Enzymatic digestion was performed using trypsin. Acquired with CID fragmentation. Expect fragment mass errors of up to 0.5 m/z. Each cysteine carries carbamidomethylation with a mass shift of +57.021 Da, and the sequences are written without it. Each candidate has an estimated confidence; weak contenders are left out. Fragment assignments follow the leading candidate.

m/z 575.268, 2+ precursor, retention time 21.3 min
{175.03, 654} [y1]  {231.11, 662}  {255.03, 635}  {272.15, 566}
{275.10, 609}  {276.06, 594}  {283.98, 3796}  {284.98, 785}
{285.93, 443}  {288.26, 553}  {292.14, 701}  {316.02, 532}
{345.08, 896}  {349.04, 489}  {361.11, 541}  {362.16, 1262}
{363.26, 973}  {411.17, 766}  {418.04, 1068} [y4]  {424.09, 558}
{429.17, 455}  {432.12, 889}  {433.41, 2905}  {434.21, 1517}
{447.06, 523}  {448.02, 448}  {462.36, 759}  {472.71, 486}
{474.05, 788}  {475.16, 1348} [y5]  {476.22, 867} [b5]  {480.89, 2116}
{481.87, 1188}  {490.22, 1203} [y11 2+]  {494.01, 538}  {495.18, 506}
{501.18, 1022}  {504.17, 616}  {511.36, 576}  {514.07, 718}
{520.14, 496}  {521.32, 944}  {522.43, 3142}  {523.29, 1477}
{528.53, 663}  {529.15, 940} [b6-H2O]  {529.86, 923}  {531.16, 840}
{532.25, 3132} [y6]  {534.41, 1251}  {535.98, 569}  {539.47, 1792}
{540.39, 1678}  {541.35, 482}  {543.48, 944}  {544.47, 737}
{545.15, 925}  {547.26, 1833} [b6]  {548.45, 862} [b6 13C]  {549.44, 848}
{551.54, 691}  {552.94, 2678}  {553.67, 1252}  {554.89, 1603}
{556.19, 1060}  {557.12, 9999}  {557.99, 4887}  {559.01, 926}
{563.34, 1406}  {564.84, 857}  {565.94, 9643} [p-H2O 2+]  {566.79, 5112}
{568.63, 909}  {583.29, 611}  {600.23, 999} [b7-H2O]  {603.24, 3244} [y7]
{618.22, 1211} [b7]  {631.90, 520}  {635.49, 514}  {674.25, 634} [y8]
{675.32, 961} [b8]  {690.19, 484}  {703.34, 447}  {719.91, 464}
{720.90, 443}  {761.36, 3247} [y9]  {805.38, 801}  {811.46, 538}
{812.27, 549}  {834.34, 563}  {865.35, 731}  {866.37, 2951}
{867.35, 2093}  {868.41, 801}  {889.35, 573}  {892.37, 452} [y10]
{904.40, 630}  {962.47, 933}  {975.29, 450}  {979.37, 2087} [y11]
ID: AVSMSAAGGGGER [very strong, 99%]
Modified residues: none; Chemical formula: C44H76N16O18S; Explained intensity: 26%; Cleavages seen: 9 of 12; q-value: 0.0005; Observed mass: 1148.521 Da; Residues whose order the peaks leave open: A1-V2, G10-E12